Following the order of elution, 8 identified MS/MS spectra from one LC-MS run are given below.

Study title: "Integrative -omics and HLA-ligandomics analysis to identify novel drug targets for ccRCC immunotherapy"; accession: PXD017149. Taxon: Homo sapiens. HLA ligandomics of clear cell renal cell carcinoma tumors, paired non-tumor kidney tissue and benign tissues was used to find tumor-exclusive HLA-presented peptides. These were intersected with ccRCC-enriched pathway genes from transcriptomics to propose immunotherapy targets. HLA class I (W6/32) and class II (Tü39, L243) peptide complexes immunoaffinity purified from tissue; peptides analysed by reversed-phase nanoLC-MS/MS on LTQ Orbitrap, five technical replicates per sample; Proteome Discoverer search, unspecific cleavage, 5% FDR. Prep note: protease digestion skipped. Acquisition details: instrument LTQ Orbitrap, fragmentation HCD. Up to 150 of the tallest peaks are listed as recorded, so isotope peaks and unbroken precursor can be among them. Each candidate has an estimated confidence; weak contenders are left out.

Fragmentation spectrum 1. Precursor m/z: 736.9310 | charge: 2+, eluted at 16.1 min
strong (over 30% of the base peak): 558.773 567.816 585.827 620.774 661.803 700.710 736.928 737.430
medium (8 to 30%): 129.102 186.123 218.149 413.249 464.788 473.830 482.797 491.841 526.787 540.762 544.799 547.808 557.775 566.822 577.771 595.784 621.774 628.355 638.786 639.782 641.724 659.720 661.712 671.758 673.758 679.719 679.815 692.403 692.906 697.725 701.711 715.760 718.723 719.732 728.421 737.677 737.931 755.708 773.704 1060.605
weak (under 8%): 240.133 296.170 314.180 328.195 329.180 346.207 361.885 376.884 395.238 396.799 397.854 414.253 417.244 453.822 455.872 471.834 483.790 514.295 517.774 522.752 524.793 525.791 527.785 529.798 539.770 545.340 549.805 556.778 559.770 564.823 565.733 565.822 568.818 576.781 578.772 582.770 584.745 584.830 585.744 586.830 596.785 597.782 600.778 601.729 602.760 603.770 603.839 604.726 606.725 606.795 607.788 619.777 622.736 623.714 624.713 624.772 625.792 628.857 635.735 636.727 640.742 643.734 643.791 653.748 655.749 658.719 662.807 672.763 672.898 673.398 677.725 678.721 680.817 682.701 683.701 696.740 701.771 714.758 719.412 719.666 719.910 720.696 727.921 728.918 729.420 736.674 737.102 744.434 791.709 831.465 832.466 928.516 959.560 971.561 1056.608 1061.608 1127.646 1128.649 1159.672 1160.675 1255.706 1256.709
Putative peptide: GAGKVTKSAQKAQKA [90%]
Fragment ions: {"218.149": "y2+", "346.207": "y3+", "417.244": "y4+", "545.340": "y5+", "673.398": "y6+", "744.434": "y7+", "831.465": "y8+", "959.560": "y9+", "1060.605": "y10+", "1159.672": "y11+", "672.898": "y13++", "314.180": "b4+", "413.249": "b5+", "514.295": "b6+", "928.516": "b10+", "1056.608": "b11+", "1127.646": "b12+", "1255.706": "b13+", "628.355": "b13++", "692.403": "b14++", "328.195": "y3-H2O+", "329.180": "y3-NH3+", "296.170": "b4-H2O+", "395.238": "b5-H2O+", "727.921": "prec-H2O++", "728.421": "prec-NH3++", "736.928": "prec++", "414.253": "b5+ isotope", "628.857": "b13++ isotope", "692.906": "b14++ isotope", "728.918": "prec-NH3++ isotope", "729.420": "prec-NH3++ 2nd isotope", "737.430": "prec++ isotope", "737.931": "prec++ 2nd isotope", "832.466": "y8+ isotope", "1061.608": "y10+ isotope", "1128.649": "b12+ isotope", "1160.675": "y11+ isotope", "1256.709": "b13+ isotope"}

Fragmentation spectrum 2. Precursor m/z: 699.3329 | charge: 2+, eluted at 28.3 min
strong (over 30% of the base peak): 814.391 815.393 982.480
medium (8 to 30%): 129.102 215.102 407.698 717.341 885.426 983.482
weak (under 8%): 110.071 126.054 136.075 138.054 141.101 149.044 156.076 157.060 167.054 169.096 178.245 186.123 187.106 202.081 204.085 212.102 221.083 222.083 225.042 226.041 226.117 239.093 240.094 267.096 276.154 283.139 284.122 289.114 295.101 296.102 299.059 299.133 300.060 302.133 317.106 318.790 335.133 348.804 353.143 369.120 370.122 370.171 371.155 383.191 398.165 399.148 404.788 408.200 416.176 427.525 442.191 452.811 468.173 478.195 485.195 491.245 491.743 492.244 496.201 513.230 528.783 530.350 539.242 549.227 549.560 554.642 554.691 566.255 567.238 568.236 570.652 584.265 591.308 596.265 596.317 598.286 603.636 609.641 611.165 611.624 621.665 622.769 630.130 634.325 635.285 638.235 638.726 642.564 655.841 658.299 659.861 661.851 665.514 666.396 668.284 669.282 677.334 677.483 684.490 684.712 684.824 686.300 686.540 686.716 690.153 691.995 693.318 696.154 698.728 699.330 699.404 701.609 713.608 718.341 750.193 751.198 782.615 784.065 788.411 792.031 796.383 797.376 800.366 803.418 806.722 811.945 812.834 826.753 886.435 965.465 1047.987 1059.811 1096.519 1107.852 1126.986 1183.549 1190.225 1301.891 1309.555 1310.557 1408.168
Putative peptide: VDSNPAPPESQEK [99%]
Fragment ions: {"276.154": "y2+", "491.245": "y4+", "717.341": "y6+", "814.391": "y7+", "407.698": "y7++", "885.426": "y8+", "982.480": "y9+", "491.743": "y9++", "1096.519": "y10+", "1183.549": "y11+", "215.102": "b2+", "302.133": "b3+", "416.176": "b4+", "513.230": "b5+", "584.265": "b6+", "129.102": "y1-H2O+", "796.383": "y7-H2O+", "284.122": "b3-H2O+", "398.165": "b4-H2O+", "399.148": "b4-NH3+", "496.201": "b5-NH3+", "566.255": "b6-H2O+", "567.238": "b6-NH3+", "187.106": "a2+", "699.330": "prec++", "141.101": "PA-CO internal", "169.096": "PA internal", "202.081": "SN internal", "212.102": "NP internal", "283.139": "NPA internal", "299.133": "SNP internal", "317.106": "DSN internal", "370.171": "SNPA internal", "442.191": "PESQ internal", "492.244": "PAPPE internal", "539.242": "PPESQ internal", "668.284": "PPESQE internal", "408.200": "y7++ isotope", "568.236": "b6-NH3+ isotope", "669.282": "PPESQE internal isotope", "718.341": "y6+ isotope", "815.393": "y7+ isotope", "886.435": "y8+ isotope", "983.482": "y9+ isotope"}

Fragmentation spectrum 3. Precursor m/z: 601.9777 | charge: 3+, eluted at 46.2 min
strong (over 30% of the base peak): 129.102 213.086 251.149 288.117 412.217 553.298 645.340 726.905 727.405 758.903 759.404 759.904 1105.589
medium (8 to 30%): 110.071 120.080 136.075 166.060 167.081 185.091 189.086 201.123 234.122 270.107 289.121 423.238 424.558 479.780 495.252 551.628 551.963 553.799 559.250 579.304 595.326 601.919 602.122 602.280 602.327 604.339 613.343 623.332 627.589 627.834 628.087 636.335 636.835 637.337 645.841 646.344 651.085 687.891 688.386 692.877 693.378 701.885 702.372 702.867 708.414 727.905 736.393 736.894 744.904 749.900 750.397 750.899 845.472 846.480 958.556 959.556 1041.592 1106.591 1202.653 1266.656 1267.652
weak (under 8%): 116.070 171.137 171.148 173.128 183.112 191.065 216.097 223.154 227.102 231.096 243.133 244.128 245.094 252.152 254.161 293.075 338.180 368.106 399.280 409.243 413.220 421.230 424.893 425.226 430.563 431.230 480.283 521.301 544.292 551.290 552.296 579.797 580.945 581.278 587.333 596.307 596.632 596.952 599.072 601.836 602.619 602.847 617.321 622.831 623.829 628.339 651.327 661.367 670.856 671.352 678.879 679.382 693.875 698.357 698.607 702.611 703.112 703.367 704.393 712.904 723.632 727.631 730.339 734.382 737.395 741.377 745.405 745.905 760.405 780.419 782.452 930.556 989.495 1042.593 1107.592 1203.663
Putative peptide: IHSTRIHIM(+15.99)PSLNPDG [99%]
Fragment ions: {"191.065": "y2+", "288.117": "y3+", "251.149": "b2+", "338.180": "b3+", "595.326": "b5+", "708.414": "b6+", "845.472": "b7+", "423.238": "b7++", "958.556": "b8+", "479.780": "b8++", "1105.589": "b9+", "553.298": "b9++", "645.340": "b11++", "701.885": "b12++", "758.903": "b13++", "270.107": "y3-H2O+", "1041.592": "b9-CH4SO+", "544.292": "b9-H2O++", "636.335": "b11-H2O++", "692.877": "b12-H2O++", "749.900": "b13-H2O++", "223.154": "a2+", "930.556": "a8+", "167.081": "PS-H2O internal", "173.128": "SL-CO internal", "183.112": "SL-H2O internal", "185.091": "PS internal", "189.086": "ST internal", "201.123": "SL internal", "213.086": "PD internal", "245.094": "M(+15.99)P internal", "412.217": "PSLN internal", "110.071": "immonium H", "252.152": "b2+ isotope", "289.121": "y3+ isotope", "413.220": "PSLN internal isotope", "480.283": "b8++ isotope", "553.799": "b9++ isotope", "636.835": "b11-H2O++ isotope", "637.337": "b11-H2O++ 2nd isotope", "645.841": "b11++ isotope", "646.344": "b11++ 2nd isotope", "693.378": "b12-H2O++ isotope", "693.875": "b12-H2O++ 2nd isotope", "750.397": "b13-H2O++ isotope", "750.899": "b13-H2O++ 2nd isotope", "759.404": "b13++ isotope", "759.904": "b13++ 2nd isotope", "760.405": "b13++ 3rd isotope", "846.480": "b7+ isotope", "959.556": "b8+ isotope", "1042.593": "b9-CH4SO+ isotope", "1106.591": "b9+ isotope", "1107.592": "b9+ 2nd isotope"}

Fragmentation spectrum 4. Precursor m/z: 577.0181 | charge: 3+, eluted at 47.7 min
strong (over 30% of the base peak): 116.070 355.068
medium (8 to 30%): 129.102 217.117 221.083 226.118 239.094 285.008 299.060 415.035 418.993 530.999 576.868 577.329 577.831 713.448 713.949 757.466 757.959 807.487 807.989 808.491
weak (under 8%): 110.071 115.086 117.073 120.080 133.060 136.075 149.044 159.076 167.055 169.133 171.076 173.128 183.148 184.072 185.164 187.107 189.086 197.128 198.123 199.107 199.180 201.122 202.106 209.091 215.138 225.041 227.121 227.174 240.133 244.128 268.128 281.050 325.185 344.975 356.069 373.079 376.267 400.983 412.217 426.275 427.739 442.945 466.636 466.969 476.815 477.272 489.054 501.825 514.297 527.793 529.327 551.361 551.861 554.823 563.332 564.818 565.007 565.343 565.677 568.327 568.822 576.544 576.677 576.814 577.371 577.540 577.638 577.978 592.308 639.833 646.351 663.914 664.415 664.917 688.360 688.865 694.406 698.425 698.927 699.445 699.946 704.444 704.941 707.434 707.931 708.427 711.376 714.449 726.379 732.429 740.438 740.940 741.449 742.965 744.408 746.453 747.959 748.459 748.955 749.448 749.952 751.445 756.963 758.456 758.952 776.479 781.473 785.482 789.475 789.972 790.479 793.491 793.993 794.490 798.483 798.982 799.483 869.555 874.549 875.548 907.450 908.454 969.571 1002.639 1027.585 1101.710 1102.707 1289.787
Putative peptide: LLVRYTKKVPQVSTP [99%]
Fragment ions: {"116.070": "y1+", "217.117": "y2+", "227.174": "b2+", "746.453": "b6+", "874.549": "b7+", "1002.639": "b8+", "501.825": "b8++", "1101.710": "b9+", "551.361": "b9++", "663.914": "b11++", "713.448": "b12++", "756.963": "b13++", "807.487": "b14++", "199.107": "y2-H2O+", "704.444": "b12-H2O++", "747.959": "b13-H2O++", "798.483": "b14-H2O++", "199.180": "a2+", "325.185": "VPQ internal", "412.217": "PQVS internal", "136.075": "immonium Y", "117.073": "y1+ isotope", "551.861": "b9++ isotope", "664.415": "b11++ isotope", "664.917": "b11++ 2nd isotope", "704.941": "b12-H2O++ isotope", "713.949": "b12++ isotope", "714.449": "b12++ 2nd isotope", "748.459": "b13-H2O++ isotope", "748.955": "b13-H2O++ 2nd isotope", "757.466": "b13++ isotope", "798.982": "b14-H2O++ isotope", "799.483": "b14-H2O++ 2nd isotope", "807.989": "b14++ isotope", "808.491": "b14++ 2nd isotope", "875.548": "b7+ isotope", "1102.707": "b9+ isotope"}

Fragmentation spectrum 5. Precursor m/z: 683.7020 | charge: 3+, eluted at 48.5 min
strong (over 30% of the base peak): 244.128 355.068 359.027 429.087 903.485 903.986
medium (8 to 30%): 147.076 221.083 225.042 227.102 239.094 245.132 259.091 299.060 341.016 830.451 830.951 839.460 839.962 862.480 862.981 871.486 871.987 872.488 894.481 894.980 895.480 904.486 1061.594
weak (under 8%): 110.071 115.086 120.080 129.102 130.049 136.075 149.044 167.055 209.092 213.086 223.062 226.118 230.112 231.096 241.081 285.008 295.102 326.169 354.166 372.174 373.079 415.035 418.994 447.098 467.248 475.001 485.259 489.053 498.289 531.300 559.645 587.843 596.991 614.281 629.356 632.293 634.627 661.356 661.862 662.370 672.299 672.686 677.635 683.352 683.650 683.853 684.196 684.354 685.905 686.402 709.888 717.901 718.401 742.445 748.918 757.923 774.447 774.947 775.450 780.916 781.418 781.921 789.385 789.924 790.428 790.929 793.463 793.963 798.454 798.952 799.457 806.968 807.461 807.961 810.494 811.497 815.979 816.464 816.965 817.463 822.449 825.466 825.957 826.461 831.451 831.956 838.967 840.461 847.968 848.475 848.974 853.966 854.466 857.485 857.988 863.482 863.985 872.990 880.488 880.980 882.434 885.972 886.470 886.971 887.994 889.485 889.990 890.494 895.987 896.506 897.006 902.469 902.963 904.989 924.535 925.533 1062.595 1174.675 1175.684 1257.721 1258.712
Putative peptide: EEILM(+15.99)LHNKLRGQVQPQ [99%]
Fragment ions: {"147.076": "y1+", "244.128": "y2+", "259.091": "b2+", "372.174": "b3+", "485.259": "b4+", "632.293": "b5+", "882.434": "b7+", "789.924": "b13++", "839.460": "b14++", "903.485": "b15++", "130.049": "y1-NH3+", "226.118": "y2-H2O+", "227.102": "y2-NH3+", "241.081": "b2-H2O+", "354.166": "b3-H2O+", "467.248": "b4-H2O+", "614.281": "b5-H2O+", "780.916": "b13-H2O++", "830.451": "b14-H2O++", "894.481": "b15-H2O++", "231.096": "a2+", "662.370": "prec-CH4SO+++", "110.071": "immonium H", "245.132": "y2+ isotope", "781.418": "b13-H2O++ isotope", "781.921": "b13-H2O++ 2nd isotope", "790.428": "b13++ isotope", "790.929": "b13++ 2nd isotope", "830.951": "b14-H2O++ isotope", "831.451": "b14-H2O++ 2nd isotope", "831.956": "b14-H2O++ 3rd isotope", "839.962": "b14++ isotope", "840.461": "b14++ 2nd isotope", "894.980": "b15-H2O++ isotope", "895.480": "b15-H2O++ 2nd isotope", "895.987": "b15-H2O++ 3rd isotope", "903.986": "b15++ isotope", "904.486": "b15++ 2nd isotope", "904.989": "b15++ 3rd isotope"}

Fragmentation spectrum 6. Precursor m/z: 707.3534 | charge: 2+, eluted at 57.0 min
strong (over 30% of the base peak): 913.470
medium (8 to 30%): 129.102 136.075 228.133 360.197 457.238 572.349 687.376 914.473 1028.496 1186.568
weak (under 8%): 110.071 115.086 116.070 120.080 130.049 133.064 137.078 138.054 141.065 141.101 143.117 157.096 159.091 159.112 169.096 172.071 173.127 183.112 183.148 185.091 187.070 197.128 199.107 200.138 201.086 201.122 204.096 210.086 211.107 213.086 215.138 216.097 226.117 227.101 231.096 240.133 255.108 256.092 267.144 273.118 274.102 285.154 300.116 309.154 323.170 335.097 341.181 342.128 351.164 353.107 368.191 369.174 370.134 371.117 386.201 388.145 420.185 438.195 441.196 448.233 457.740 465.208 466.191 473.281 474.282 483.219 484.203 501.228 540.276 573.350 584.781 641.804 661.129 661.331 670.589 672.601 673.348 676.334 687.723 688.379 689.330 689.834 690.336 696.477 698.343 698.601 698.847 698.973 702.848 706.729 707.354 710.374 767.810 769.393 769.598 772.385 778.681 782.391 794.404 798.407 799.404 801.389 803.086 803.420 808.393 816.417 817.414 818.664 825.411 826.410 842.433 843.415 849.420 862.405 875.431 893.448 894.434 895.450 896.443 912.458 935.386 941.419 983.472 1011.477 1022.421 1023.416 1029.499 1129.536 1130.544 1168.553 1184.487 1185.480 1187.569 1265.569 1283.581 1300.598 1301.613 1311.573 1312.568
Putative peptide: LNGTDPEDVIRNA [99%]
Fragment ions: {"204.096": "y2+", "360.197": "y3+", "473.281": "y4+", "572.349": "y5+", "687.376": "y6+", "816.417": "y7+", "913.470": "y8+", "457.238": "y8++", "1028.496": "y9+", "1129.536": "y10+", "1186.568": "y11+", "1300.598": "y12+", "228.133": "b2+", "285.154": "b3+", "386.201": "b4+", "501.228": "b5+", "941.419": "b9+", "187.070": "y2-NH3+", "798.407": "y7-H2O+", "896.443": "y8-NH3+", "448.233": "y8-H2O++", "1011.477": "y9-NH3+", "1168.553": "y11-H2O+", "584.781": "y11-H2O++", "1283.581": "y12-NH3+", "641.804": "y12-H2O++", "211.107": "b2-NH3+", "267.144": "b3-H2O+", "368.191": "b4-H2O+", "369.174": "b4-NH3+", "483.219": "b5-H2O+", "484.203": "b5-NH3+", "200.138": "a2+", "698.343": "prec-H2O++", "707.354": "prec++", "172.071": "NG internal", "185.091": "DP-CO internal", "199.107": "PE-CO internal", "213.086": "DP internal", "227.101": "PE internal", "255.108": "NGT-H2O internal", "256.092": "GTD-H2O internal", "273.118": "NGT internal", "274.102": "GTD internal", "342.128": "DPE internal", "388.145": "NGTD internal", "441.196": "PEDV internal", "457.740": "y8++ isotope", "474.282": "y4+ isotope", "573.350": "y5+ isotope", "688.379": "y6+ isotope", "799.404": "y7-H2O+ isotope", "817.414": "y7+ isotope", "914.473": "y8+ isotope", "1029.499": "y9+ isotope", "1130.544": "y10+ isotope", "1187.569": "y11+ isotope", "1301.613": "y12+ isotope"}

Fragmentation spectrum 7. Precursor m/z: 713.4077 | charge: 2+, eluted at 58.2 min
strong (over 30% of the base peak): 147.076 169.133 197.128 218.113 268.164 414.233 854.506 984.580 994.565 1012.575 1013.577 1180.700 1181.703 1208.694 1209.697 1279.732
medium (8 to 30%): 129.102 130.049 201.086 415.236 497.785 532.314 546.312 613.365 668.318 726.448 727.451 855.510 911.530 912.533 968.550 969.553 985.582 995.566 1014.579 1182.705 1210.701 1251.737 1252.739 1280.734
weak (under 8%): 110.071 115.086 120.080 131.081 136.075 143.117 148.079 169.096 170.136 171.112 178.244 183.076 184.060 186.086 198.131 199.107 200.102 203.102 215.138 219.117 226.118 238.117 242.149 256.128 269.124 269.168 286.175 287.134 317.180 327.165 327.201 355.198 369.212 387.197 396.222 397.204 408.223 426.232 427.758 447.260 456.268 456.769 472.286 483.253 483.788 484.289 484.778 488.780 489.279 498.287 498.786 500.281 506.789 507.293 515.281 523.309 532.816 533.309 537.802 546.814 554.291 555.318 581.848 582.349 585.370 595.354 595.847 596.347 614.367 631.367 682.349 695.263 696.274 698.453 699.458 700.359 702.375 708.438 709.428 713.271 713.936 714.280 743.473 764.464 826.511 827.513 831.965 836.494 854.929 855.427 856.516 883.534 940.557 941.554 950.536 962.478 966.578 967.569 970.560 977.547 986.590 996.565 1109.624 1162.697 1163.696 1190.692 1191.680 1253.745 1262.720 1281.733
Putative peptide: ETRILLQGTPVAQ [98%]
Fragment ions: {"147.076": "y1+", "218.113": "y2+", "317.180": "y3+", "414.233": "y4+", "515.281": "y5+", "700.359": "y7+", "387.197": "b3+", "500.281": "b4+", "613.365": "b5+", "726.448": "b6+", "854.506": "b7+", "427.758": "b7++", "911.530": "b8+", "456.268": "b8++", "1012.575": "b9+", "506.789": "b9++", "1109.624": "b10+", "555.318": "b10++", "1208.694": "b11+", "1279.732": "b12+", "130.049": "y1-NH3+", "200.102": "y2-H2O+", "201.086": "y2-NH3+", "396.222": "y4-H2O+", "397.204": "y4-NH3+", "554.291": "y6-H2O+", "682.349": "y7-H2O+", "483.253": "b4-NH3+", "595.354": "b5-H2O+", "708.438": "b6-H2O+", "709.428": "b6-NH3+", "836.494": "b7-H2O+", "447.260": "b8-H2O++", "994.565": "b9-H2O+", "497.785": "b9-H2O++", "546.312": "b10-H2O++", "1190.692": "b11-H2O+", "595.847": "b11-H2O++", "631.367": "b12-H2O++", "203.102": "a2+", "472.286": "a4+", "585.370": "a5+", "698.453": "a6+", "826.511": "a7+", "883.534": "a8+", "984.580": "a9+", "1180.700": "a11+", "1251.737": "a12+", "143.117": "VA-CO internal", "169.133": "PV-CO internal", "171.112": "VA internal", "186.086": "QG internal", "197.128": "PV internal", "199.107": "TP internal", "238.117": "GTP-H2O internal", "242.149": "LQ internal", "256.128": "GTP internal", "268.164": "PVA internal", "269.124": "QGT-H2O internal", "287.134": "QGT internal", "355.198": "GTPV internal", "369.212": "TPVA internal", "148.079": "y1+ isotope", "170.136": "PV-CO internal isotope", "198.131": "PV internal isotope", "219.117": "y2+ isotope", "269.168": "PVA internal isotope", "415.236": "y4+ isotope", "456.769": "b8++ isotope", "498.287": "b9-H2O++ isotope", "498.786": "b9-H2O++ 2nd isotope", "507.293": "b9++ isotope", "546.814": "b10-H2O++ isotope", "596.347": "b11-H2O++ isotope", "614.367": "b5+ isotope", "699.458": "a6+ isotope", "727.451": "b6+ isotope", "827.513": "a7+ isotope", "855.510": "b7+ isotope", "856.516": "b7+ 2nd isotope", "912.533": "b8+ isotope", "985.582": "a9+ isotope", "986.590": "a9+ 2nd isotope", "995.566": "b9-H2O+ isotope", "996.565": "b9-H2O+ 2nd isotope", "1013.577": "b9+ isotope", "1014.579": "b9+ 2nd isotope", "1181.703": "a11+ isotope", "1182.705": "a11+ 2nd isotope", "1209.697": "b11+ isotope", "1210.701": "b11+ 2nd isotope", "1252.739": "a12+ isotope", "1253.745": "a12+ 2nd isotope", "1280.734": "b12+ isotope", "1281.733": "b12+ 2nd isotope"}

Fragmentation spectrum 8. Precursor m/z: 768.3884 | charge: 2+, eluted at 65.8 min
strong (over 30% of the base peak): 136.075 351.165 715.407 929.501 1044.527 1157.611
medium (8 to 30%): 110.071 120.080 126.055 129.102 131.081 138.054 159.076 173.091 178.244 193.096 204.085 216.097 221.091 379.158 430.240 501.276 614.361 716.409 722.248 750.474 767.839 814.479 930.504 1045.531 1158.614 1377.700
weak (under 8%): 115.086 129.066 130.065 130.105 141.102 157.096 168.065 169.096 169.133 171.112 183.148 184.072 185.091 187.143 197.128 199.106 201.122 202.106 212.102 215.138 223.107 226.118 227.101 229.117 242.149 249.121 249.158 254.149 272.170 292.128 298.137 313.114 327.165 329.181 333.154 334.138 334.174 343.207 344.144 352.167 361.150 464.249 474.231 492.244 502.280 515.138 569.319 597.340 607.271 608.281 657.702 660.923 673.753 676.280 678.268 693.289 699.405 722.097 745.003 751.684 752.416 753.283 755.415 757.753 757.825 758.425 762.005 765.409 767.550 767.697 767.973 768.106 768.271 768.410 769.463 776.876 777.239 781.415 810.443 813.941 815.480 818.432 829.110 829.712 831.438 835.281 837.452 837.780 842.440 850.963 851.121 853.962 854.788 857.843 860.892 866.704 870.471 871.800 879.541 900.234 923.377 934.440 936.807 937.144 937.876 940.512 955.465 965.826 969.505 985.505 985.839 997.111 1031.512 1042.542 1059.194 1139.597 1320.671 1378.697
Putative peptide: SAGYLDDVTLASARP [99%]
Fragment ions: {"272.170": "y2+", "343.207": "y3+", "430.240": "y4+", "501.276": "y5+", "614.361": "y6+", "715.407": "y7+", "814.479": "y8+", "929.501": "y9+", "1044.527": "y10+", "1157.611": "y11+", "1320.671": "y12+", "1377.700": "y13+", "159.076": "b2+", "216.097": "b3+", "379.158": "b4+", "492.244": "b5+", "607.271": "b6+", "1139.597": "y11-H2O+", "361.150": "b4-H2O+", "474.231": "b5-H2O+", "131.081": "a2+", "351.165": "a4+", "464.249": "a5+", "129.066": "AG internal", "187.143": "TL-CO internal", "193.096": "GY-CO internal", "197.128": "TL-H2O internal", "201.122": "VT internal", "215.138": "TL internal", "221.091": "GY internal", "229.117": "LD internal", "292.128": "AGY internal", "334.174": "GYL internal", "344.144": "LDD internal", "136.075": "immonium Y", "352.167": "a4+ isotope", "502.280": "y5+ isotope", "716.409": "y7+ isotope", "815.480": "y8+ isotope", "930.504": "y9+ isotope", "1045.531": "y10+ isotope", "1158.614": "y11+ isotope", "1378.697": "y13+ isotope"}